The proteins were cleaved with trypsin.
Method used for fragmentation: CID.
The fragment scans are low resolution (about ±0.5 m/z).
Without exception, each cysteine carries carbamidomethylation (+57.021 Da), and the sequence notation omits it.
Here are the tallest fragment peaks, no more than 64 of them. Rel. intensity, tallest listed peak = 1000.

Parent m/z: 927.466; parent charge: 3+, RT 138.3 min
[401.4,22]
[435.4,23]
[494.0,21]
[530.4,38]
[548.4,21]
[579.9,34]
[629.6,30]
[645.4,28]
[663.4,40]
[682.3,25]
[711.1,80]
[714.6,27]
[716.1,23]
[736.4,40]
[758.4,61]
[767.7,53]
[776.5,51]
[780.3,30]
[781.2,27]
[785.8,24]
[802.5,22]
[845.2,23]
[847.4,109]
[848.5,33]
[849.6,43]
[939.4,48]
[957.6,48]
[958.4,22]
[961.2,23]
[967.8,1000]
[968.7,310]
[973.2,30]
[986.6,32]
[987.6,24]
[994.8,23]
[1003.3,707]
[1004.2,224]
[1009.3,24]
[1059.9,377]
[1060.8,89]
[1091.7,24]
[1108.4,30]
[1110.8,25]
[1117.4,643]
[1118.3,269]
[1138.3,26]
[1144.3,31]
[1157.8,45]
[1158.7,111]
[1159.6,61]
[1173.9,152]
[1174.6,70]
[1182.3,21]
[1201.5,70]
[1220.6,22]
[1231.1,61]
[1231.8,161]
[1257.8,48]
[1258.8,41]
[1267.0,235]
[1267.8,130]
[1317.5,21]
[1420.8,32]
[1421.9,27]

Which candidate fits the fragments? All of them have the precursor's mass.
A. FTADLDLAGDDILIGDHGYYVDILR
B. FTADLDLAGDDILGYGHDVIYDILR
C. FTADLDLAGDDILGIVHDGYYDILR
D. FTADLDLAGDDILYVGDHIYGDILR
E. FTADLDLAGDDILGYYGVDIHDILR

Chosen: D (FTADLDLAGDDILYVGDHIYGDILR). Matched b and y fragment ions: 18 for A, 20 for B, 19 for C, 26 for D and 19 for E.

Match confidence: 99%
Fragment annotation:
- y3, 401.4
- y6, 736.4
- y7, 849.6
- y8, 986.6
- y10, 1158.7
- y12, 1420.8
- y12(2+), 711.1
- y13(2+), 767.7
- y17(2+), 967.8
- y18(2+), 1003.3
- y19(2+), 1059.9
- y20(2+), 1117.4
- y21(2+), 1173.9
- y22(2+), 1231.1
- y23(2+), 1267.0
- y24(2+), 1317.5
- b4, 435.4
- b5, 548.4
- b6, 663.4
- b7, 776.5
- b8, 847.4
- b5-H2O, 530.4
- b8 isotope, 848.5
- y8 isotope, 987.6
- y10 isotope, 1159.6
- y12 isotope, 1421.9